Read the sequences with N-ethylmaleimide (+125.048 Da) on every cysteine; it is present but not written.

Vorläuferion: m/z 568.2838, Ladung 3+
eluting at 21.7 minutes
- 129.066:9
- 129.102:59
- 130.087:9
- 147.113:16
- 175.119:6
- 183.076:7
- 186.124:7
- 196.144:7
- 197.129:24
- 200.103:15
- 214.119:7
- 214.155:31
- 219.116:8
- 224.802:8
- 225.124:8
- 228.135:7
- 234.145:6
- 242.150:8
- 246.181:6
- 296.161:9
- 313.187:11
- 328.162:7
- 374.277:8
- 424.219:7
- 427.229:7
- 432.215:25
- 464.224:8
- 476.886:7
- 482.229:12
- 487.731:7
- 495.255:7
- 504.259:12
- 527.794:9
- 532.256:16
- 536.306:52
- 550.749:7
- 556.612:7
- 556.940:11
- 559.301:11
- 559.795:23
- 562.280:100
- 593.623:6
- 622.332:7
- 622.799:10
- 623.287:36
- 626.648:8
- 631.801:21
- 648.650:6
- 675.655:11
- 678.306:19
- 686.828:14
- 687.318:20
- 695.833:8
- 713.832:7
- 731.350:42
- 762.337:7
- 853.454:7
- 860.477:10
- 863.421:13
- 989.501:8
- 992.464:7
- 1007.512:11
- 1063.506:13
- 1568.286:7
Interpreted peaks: 147.11 y1; 234.15 y2; 678.31 y6; 863.42 y8; 432.22 y8++; 992.46 y9; 1063.51 y10; 532.26 y10++; 631.80 y12++; 695.83 y13++; 464.22 y13+++; 731.35 y14++; 242.15 b2; 313.19 b3; 129.10 y1-H2O; 130.09 y1-NH3; 487.73 y9-H2O++; 622.80 y12-H2O++; 623.29 y12-NH3++; 686.83 y13-H2O++; 687.32 y13-NH3++; 225.12 b2-NH3; 296.16 b3-NH3; 424.22 b4-NH3; 622.33 b6-H2O; 214.16 a2; 562.28 p-H2O+++; 186.12 int GK; 200.10 int AQ; 328.16 int AQQ
Possible identities:
  QLAQQAAEGKDSNQSK (confidence 99%)
PTMs: none
Calculated mass: 1701.8282 Da
Precursor error: +0.8 ppm
Share of listed intensity explained: 61%
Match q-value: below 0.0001
Observed mass: 1701.830 Da

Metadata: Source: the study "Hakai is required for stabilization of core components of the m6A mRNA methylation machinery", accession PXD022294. Source species: Drosophila melanogaster. The study asks how the E3 ubiquitin ligase Hakai contributes to the m6A mRNA methyltransferase complex in Drosophila S2R+ cells. Proteome analyses compared Hakai-depleted cells with lacZ dsRNA control cells using SILAC forward and reverse label swaps, and label-free proteomes were acquired for control knockdowns. Conditions of this sample: strain: S2R+; material: cells; genotype: control knockdown (lacZ dsRNA). The digesting enzyme was trypsin. Recorded with HCD fragmentation (instrument: Q Exactive Plus).